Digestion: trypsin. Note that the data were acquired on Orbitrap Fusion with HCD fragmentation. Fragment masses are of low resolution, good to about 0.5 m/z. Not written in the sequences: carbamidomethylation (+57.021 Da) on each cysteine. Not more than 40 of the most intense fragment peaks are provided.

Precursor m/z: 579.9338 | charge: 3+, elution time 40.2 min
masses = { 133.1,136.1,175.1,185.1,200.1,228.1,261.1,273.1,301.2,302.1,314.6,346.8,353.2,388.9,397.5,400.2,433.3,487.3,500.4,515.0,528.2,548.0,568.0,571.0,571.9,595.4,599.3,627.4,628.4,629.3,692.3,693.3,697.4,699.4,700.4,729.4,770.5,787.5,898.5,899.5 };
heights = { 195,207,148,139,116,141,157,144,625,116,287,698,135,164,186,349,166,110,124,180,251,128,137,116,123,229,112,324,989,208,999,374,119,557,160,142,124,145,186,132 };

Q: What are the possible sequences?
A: YHVQVCGTTPCM[+15.9949]LR
Confidence: secure
Competing matches: none close

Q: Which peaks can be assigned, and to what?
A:
y5+: 692.3
y5++: 346.8
b2+: 301.2
y5+ 13C: 693.3
b3+: 400.2
b5+: 627.4
b4+: 528.2
y4+: 595.4
Y immonium: 136.1
y6++: 397.5
b9-H2O++: 515.0
y1+: 175.1
b6+: 787.5
a5+: 599.3